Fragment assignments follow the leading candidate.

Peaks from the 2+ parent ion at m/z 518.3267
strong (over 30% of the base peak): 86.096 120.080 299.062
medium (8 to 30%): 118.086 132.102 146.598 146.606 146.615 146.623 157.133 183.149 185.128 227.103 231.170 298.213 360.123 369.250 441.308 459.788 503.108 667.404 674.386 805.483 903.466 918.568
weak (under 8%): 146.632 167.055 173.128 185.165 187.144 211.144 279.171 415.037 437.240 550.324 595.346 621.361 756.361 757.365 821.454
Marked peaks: [(86.096, "immonium L/I"), (118.086, "y1"), (157.133, "a2"), (183.149, "internal PL-CO"), (185.128, "b2"), (211.144, "internal PL"), (227.103, "internal PE"), (231.170, "y2"), (298.213, "b3"), (369.250, "b4"), (437.240, "internal PEPL"), (441.308, "y4"), (550.324, "internal PEPLL"), (595.346, "b6"), (667.404, "y6"), (674.386, "b7-H2O"), (805.483, "b8"), (918.568, "b9")]
Best hit: ALLAPEPLLV
Chance of being right: 0.99
PTMs: none | Monoisotopic mass: 1034.6376 Da | Precursor error: +1.2 ppm | From protein: Endoplasmic reticulum aminopeptidase 1 (ERAP1, Q9NZ08) | Protein's organism: Homo sapiens | Measured neutral mass: 1034.639 Da | Order not shown by the fragments: A1-L2, P5-E6, P7-L8

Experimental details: In terms of species, the sample is from Homo sapiens. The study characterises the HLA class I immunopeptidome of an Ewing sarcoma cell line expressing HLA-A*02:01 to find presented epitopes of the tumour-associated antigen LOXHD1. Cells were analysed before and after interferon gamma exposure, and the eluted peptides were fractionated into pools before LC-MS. Sample conditions: run type: fraction series; strain: SK-N-MC expressing HLA-A*02:01; material: cells; health: Ewing sarcoma; treatment: interferon gamma; dose: 100 IU/mL; time: 24 h; extract: HLA class I peptides (bb7.2 immunoprecipitation); fraction: 4. The experiment did not involve protease digestion of the sample. Which instrument and fragmentation? Orbitrap Fusion and HCD.